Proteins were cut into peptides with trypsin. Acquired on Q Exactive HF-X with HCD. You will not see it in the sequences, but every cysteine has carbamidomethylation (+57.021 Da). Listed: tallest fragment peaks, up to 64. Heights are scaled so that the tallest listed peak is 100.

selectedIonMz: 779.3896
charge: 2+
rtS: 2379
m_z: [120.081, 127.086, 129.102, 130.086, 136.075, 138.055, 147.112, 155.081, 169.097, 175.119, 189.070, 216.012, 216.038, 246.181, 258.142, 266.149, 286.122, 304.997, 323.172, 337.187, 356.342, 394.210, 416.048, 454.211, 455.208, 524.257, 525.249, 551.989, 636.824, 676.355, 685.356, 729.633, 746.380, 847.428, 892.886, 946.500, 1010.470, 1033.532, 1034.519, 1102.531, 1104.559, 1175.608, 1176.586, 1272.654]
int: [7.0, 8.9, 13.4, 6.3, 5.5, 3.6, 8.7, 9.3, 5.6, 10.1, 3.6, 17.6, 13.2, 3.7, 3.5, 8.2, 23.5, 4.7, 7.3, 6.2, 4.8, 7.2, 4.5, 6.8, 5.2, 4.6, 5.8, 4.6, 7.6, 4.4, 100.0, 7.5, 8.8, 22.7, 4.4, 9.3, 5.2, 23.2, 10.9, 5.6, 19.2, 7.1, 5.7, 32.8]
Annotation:
- 127.09: internal GP-CO
- 129.10: y1-H2O
- 130.09: y1-NH3
- 147.11: y1
- 155.08: internal GP
- 169.10: internal PA
- 189.07: b2
- 246.18: y2
- 266.15: internal PPA
- 286.12: b3
- 323.17: internal GPPA
- 337.19: internal PPAA
- 454.21: b5
- 525.25: b6
- 636.82: y13++
- 676.36: y14-H2O++
- 685.36: y14++
- 746.38: y7
- 847.43: y8
- 946.50: y9
- 1033.53: y10
- 1104.56: y11
- 1175.61: y12
- 1272.65: y13
Proposed sequence: MGPPAASVTGQNSNVK 99%
Calculated monoisotopic mass: 1556.7617 Da
Intensity explained: 72%
Backbone bonds with an ion: 10 of 15
Observed mass: 1556.765 Da
Order taken from the database: M1-G2, G10-N14